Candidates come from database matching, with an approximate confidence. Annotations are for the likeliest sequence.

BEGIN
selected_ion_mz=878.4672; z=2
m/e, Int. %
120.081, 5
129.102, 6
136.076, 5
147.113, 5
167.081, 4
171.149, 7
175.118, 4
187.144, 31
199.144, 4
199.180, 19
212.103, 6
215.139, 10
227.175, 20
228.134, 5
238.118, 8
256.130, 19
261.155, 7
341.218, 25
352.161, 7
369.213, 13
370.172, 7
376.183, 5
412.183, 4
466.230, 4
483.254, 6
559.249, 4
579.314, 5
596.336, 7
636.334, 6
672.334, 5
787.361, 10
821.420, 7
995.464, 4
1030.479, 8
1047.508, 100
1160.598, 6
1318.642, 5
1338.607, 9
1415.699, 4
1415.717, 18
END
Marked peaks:
147.113: y1 +K
261.155: y2 +N
376.183: y3 +D
636.334: y5 +FI
821.420: y7 +GQ
1047.508: y9 +PE
1160.598: y10 +I
1415.717: y13 +PSA
227.175: b2 +IL
341.218: b3 +N
596.336: b6 +PSA
129.102: y1-H2O
1030.479: y9-NH3
579.314: b6-NH3
199.180: a2
212.103: internal-NP
228.134: internal-LN
238.118: internal-PSA-H2O
256.130: internal-PSA
369.213: internal-PSAI
370.172: internal-NPSA
412.183: internal-PEGQ
559.249: internal-PEGQF
672.334: internal-PEGQFI
120.081: imm(F)
Suggested sequence: ILNPSAIPEGQFIDNK
ID confidence: 99%
Mods: none; Chemical formula: C79H126N20O25; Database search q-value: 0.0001; Protein match: Slow myosin heavy chain 2 (smyhc2, B6IDE1); Location: 727-742; Species: Danio rerio; Residues the ladder does not order: P4-A6, P8-E9, G10-Q11, F12-I13

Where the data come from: The sample was sourced from Danio rerio. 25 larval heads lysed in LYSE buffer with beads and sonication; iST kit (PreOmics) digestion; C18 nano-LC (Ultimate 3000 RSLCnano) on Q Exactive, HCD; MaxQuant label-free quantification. Experimental condition: material: larval heads. For digestion, trypsin was used. Spectra from Q Exactive. Peaks come from MaxQuant's processed lists, in which most multiply charged fragments are given as 1+.